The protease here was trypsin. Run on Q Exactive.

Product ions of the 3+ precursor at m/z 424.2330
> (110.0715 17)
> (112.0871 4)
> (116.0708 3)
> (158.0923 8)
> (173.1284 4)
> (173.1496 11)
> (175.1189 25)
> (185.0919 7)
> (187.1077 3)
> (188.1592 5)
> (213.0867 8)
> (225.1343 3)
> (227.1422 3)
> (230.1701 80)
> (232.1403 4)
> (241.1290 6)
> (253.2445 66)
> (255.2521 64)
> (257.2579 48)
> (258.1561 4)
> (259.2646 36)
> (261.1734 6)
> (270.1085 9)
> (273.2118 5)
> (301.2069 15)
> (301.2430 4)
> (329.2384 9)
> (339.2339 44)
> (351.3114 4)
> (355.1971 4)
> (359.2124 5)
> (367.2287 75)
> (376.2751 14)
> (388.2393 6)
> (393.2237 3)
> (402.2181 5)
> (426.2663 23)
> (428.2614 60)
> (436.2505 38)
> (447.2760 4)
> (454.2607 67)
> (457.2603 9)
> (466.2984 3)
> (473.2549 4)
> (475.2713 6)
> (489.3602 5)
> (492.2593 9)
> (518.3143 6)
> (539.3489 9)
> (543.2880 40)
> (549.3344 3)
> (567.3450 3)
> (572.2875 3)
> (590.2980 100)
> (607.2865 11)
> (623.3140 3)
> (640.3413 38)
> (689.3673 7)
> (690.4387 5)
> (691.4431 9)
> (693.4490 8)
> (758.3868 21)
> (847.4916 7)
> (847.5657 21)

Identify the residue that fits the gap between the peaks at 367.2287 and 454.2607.
The observed gap, 87.0320, agrees with the residue mass of serine (S), 87.0320.

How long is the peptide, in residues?
Number of residues: 9.

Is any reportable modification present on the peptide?
Yes, a TMT 6/10/11-plex tag on the N-terminus and oxidation on M8.

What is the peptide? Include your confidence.
[+229.1629]-HSLPDGLM[+15.9949]R 99%

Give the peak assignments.
  175.1189 y(1)
  492.2593 y(4)
  607.2865 y(5)
  367.2287 b(1)
  454.2607 b(2)
  567.3450 b(3)
  475.2713 b(7)^2+
  158.0923 y(1)-NH3
  258.1561 y(2)-CH4SO
  428.2614 y(4)-CH4SO
  543.2880 y(5)-CH4SO
  640.3413 y(6)-CH4SO
  436.2505 b(2)-H2O
  549.3344 b(3)-H2O
  339.2339 a(1)
  426.2663 a(2)
  539.3489 a(3)
  270.1085 internal PDG
  110.0715 immonium H
  112.0871 immonium R-NH3
  230.1701 intact tag

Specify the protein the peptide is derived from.
Adenosylhomocysteinase (KIW84_052966, A0A9D4WQ43, Pisum sativum), residues 246 to 254; number of other genes with the same peptide: 3.

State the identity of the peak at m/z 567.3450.
m/z 567.3450 is assigned as b(3), that is, the first 3 residues (HSL), charge 1+.

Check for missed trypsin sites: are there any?
No site was missed.

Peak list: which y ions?
y1, y4 and y5.